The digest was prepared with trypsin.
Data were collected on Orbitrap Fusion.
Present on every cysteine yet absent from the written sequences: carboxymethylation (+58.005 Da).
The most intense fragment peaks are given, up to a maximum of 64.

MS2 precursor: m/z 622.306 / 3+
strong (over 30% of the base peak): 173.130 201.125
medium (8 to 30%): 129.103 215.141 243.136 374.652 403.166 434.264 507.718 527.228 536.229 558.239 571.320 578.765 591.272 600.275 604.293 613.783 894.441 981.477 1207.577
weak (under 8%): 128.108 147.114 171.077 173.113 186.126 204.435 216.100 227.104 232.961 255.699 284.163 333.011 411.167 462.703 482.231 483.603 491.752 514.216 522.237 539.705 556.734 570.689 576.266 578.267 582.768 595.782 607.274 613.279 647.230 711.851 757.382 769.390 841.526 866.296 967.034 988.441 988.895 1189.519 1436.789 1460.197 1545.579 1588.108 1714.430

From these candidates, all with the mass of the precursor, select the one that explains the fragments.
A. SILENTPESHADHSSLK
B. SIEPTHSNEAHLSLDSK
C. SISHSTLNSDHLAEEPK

Final answer: A, SILENTPESHADHSSLK. Counting the matched b and y ions gives 9 for A, 2 for B and 2 for C.

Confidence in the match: 0.99
Assignments: {"y1+": 147.114, "y4+": 434.264, "y5+": 571.320, "y7+": 757.382, "y8+": 894.441, "y9+": 981.477, "y11+": 1207.577, "y11++": 604.293, "b2+": 201.125, "y1-H2O+": 129.103, "y11-NH3++": 595.782, "a2+": 173.130, "internal SHAD": 411.167, "internal PESHA": 522.237}